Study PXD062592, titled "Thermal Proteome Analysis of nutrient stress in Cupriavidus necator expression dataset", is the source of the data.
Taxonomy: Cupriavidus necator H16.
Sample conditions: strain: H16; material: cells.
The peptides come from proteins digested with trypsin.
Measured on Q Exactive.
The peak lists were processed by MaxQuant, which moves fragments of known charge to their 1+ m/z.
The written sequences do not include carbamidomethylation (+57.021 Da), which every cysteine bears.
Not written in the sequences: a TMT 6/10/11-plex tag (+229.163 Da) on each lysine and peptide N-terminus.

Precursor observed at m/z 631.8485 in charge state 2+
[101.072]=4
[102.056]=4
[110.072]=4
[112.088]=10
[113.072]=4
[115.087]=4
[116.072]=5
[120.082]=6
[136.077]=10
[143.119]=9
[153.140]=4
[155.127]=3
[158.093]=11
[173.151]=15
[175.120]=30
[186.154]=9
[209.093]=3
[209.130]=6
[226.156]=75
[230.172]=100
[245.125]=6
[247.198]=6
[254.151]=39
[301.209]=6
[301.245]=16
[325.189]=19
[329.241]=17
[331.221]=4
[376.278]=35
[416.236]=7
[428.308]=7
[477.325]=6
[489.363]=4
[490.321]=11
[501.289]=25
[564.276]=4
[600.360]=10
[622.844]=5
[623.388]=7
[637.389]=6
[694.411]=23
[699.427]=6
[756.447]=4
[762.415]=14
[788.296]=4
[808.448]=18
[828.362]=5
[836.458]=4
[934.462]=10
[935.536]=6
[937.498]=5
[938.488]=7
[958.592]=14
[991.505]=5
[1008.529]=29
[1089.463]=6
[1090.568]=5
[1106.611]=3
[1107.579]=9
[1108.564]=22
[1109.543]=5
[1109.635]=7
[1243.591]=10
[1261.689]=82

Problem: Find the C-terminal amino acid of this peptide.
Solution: R (arginine).

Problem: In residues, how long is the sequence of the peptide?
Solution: 11 residues in total.

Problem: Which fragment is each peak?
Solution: cleaved tag 230.17; y1 175.12; b3 501.29; b1 329.24; a1 301.25; y8 762.42; y1-NH3 158.09; y10 934.46; imm R-NH3 112.09; b4 600.36; b5 699.43; y2-NH3 245.13; precursor-H2O++ 622.84; b6 756.45; y6 564.28

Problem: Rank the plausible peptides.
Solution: VGDVVGTGSSR
P(correct): 99%
Other candidates: -

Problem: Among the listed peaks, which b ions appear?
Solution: b1, b3, b4, b5 and b6.

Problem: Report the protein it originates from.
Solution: Aconitate hydratase B (acnB, Q0K3Q9), residues 238 to 248.

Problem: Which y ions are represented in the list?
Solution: y1, y6, y8 and y10.

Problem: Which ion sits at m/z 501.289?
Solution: Identity of m/z 501.289: b3 - the first 3 residues (VGD), charge 1+.